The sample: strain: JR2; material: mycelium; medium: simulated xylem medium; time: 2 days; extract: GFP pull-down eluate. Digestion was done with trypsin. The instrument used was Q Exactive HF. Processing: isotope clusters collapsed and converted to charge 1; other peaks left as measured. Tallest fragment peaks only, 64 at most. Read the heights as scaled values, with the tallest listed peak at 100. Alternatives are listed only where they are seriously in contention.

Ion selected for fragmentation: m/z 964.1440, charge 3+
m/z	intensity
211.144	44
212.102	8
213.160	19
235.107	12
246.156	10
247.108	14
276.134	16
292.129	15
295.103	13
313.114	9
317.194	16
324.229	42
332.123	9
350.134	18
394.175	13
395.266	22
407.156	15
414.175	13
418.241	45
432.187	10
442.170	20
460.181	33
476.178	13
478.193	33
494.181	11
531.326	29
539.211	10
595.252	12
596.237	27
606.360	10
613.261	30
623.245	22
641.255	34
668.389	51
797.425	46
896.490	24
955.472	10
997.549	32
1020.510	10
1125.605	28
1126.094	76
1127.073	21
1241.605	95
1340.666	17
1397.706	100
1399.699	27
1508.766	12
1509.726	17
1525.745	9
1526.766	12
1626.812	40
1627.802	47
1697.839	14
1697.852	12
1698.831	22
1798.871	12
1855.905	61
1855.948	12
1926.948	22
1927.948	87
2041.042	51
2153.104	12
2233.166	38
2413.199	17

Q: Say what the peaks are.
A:
- 246.156: y2 +AR
- 317.194: y3 +A
- 418.241: y4 +T
- 531.326: y5 +L
- 668.389: y6 +H
- 797.425: y7 +E
- 896.490: y8 +V
- 997.549: y9 +T
- 1241.605: y11 +DE
- 1340.666: y12 +V
- 1397.706: y13 +G
- 1525.745: y14 +Q
- 1626.812: y15 +T
- 1697.839: y16 +A
- 1798.871: y17 +T
- 1855.905: y18 +G
- 1926.948: y19 +A
- 1020.510: y20++ +I
- 2153.104: y21 +I
- 1125.605: y22++ +P
- 2413.199: y23 +Y
- 276.134: b3 +AGF
- 478.193: b5 +SD
- 641.255: b6 +Y
- 955.472: y19-NH3++
- 2233.166: y22-NH3
- 460.181: b5-H2O
- 623.245: b6-H2O
- 613.261: a6
- 211.144: PI internal
- 235.107: FS internal
- 292.129: GFS internal
- 324.229: PII internal
- 332.123: FSD-H2O internal
- 350.134: FSD internal
- 395.266: PIIA internal
- 407.156: GFSD internal
- 1627.802: y15 13C
- 1698.831: y16 13C

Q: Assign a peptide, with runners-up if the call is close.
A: AGFSDYPIIAGTATQGVDETVEHLTAAR
ID confidence: 0.99

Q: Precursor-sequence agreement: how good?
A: Theoretical m/z = 964.1454, thus error = -1.5 ppm.

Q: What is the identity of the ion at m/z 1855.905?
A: At m/z 1855.905 the ion is y18, which denotes the last 18 residues (GTATQGVDETVEHLTAAR), charge 1+.

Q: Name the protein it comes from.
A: Dihydrodipicolinate synthase (BJF96_g2661, A0A2J8D6K8), residues 84 to 111.